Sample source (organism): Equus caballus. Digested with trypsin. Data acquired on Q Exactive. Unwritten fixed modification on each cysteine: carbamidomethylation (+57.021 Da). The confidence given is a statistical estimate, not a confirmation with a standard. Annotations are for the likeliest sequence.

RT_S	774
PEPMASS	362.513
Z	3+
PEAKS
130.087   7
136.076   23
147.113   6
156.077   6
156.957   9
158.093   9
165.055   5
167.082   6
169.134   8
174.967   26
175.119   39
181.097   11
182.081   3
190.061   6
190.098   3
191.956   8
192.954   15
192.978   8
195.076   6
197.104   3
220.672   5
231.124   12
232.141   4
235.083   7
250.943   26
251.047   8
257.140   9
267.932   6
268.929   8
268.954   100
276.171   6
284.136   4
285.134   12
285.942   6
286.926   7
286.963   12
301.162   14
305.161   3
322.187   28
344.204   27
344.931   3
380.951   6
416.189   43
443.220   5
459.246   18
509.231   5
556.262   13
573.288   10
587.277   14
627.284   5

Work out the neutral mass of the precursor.
1084.517 Da, i.e. (m/z − 1.00728) × 3.

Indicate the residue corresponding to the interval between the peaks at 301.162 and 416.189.
Gap 115.027: aspartate (D), residue mass 115.027.

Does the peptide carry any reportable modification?
Modifications to report: none.

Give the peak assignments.
175.119 y1, 322.187 y2, 459.246 y3, 573.288 y4, 301.162 b3, 416.189 b4, 627.284 b6, 158.093 y1-NH3, 305.161 y2-NH3, 556.262 y4-NH3, 284.136 b3-NH3

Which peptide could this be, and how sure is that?
* SGRDPNHFR 99%

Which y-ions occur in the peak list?
y1, y2, y3 and y4.